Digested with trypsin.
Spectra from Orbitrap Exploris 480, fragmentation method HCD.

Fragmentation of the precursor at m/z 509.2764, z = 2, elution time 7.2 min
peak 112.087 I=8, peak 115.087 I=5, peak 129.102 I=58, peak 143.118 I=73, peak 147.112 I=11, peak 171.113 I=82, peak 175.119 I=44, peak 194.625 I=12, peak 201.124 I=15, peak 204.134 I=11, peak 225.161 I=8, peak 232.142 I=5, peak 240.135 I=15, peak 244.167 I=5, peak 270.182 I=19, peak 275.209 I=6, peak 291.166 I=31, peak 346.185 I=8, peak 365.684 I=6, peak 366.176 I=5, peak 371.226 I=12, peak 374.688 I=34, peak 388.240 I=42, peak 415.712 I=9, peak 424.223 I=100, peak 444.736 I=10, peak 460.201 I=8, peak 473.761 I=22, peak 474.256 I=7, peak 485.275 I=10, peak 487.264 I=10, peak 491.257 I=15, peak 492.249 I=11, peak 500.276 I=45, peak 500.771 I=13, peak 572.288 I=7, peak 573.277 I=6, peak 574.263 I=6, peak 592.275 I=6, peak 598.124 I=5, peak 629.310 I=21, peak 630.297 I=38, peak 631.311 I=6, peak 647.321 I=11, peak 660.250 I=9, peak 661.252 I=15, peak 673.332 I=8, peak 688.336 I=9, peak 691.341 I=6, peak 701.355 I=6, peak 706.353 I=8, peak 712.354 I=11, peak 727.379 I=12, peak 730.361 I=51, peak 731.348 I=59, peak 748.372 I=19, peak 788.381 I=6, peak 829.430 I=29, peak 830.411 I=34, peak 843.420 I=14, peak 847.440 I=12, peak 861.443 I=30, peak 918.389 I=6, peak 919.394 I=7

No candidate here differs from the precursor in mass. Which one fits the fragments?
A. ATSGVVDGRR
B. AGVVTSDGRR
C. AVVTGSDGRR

C, sequence AVVTGSDGRR. Ion matches (b and y): 5 for A, 6 for B and 12 for C.

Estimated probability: 99%
Fragment matches: {"R-NH3 immonium": 112.09, "a2": 143.12, "b2": 171.11, "y1": 175.12, "internal-VT": 201.12, "b3": 270.18, "y7-H2O++": 365.68, "y7-NH3++": 366.18, "b4": 371.23, "y7++": 374.69, "y3": 388.24, "y8-NH3++": 415.71, "y8++": 424.22, "y9++": 473.76, "precursor-H2O++": 500.28, "precursor-NH3++": 500.77, "y5-H2O": 572.29, "y5-NH3": 573.28, "y6-H2O": 629.31, "y6": 647.32, "y7-H2O": 730.36, "y7-NH3": 731.35, "y7": 748.37, "y8-H2O": 829.43, "y8-NH3": 830.41, "b9": 843.42, "y8": 847.44}